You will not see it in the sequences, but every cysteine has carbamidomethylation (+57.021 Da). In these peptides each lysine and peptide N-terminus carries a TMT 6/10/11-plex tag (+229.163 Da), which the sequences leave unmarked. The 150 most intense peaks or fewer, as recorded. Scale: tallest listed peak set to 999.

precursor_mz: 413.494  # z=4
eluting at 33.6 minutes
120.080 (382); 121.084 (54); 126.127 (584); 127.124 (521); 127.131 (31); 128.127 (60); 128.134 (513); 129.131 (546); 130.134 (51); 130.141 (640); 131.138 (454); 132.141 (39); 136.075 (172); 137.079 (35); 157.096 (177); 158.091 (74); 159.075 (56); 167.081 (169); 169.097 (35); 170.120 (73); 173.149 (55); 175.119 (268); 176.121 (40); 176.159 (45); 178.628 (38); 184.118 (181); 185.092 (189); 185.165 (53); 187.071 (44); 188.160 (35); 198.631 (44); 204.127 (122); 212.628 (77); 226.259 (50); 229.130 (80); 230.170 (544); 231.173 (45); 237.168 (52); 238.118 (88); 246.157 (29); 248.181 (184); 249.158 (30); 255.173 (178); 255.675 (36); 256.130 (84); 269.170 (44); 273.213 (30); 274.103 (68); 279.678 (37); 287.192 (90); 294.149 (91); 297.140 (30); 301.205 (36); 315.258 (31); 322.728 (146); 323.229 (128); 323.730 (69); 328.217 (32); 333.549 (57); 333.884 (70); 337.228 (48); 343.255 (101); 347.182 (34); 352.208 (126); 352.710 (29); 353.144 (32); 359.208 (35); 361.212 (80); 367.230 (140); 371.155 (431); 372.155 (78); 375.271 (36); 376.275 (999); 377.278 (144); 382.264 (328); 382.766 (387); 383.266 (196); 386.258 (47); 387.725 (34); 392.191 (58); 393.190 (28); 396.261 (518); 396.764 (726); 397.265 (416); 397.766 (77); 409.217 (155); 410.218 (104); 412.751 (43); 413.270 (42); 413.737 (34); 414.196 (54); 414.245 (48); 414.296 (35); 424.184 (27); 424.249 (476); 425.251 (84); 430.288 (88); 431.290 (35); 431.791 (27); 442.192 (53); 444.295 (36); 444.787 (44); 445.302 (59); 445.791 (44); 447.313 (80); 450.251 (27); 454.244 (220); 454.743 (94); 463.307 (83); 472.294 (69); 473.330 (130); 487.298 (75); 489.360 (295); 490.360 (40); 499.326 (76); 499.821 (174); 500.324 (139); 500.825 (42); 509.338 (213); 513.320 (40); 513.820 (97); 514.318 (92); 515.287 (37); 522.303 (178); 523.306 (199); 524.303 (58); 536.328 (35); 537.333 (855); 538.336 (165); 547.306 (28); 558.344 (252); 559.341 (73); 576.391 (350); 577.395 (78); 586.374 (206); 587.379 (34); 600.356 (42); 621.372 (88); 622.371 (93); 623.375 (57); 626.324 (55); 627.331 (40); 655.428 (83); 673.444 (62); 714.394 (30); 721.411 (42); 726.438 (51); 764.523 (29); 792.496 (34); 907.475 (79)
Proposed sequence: HGLPSADAPSLK, 99%
Theoretical neutral mass: 1649.9507 Da | Bonds covered: 9 of 11 | Observed mass: 1649.947 Da | Order taken from the database: P4-S5, A6-D7
Ions assigned: 376.275 y1, 537.333 b3, 130.141 reporter, 126.127 reporter, 129.131 reporter, 230.170 intact tag, 127.124 reporter, 128.134 reporter, 424.249 b2, 131.138 reporter, 371.155 internal PSAD, 576.391 y3, 489.360 y2, 454.244 b7 2+, 509.338 a3, 184.118 b1 2+, 538.336 b3 13C, 377.278 y1 13C, 367.230 b1, 352.208 b5-H2O 2+, 454.743 b7 2+ 13C, 238.118 internal PSA-H2O, 425.251 b2 13C, 256.130 internal PSA, 655.428 y4-H2O, 361.212 b5 2+, 907.475 b7, 577.395 y3 13C, 372.155 internal PSAD 13C, 212.628 b2 2+, 274.103 internal SAD, 673.444 y4, 128.127 reporter, 442.192 internal PSADA, 130.134 reporter, 337.228 y4 2+, 231.173 intact tag 13C, 269.170 b3 2+, 721.411 b5, 490.360 y2 13C, 132.141 reporter 13C, 387.725 b6-H2O 2+, 328.217 y4-H2O 2+, 127.131 reporter, 352.710 b5-H2O 2+ 13C

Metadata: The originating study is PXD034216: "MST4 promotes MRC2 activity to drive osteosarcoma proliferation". Sample organism: Homo sapiens. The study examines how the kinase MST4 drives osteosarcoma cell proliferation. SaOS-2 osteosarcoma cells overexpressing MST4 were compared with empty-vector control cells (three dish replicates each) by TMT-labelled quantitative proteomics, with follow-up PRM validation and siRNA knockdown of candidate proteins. Sample details: strain: SaOS-2; material: osteosarcoma cells; tmt mix: MST4 overexpression and empty vector control, three replicates each. Protease used: trypsin. Mass spectrometer: Orbitrap Fusion. Fragmentation method: HCD.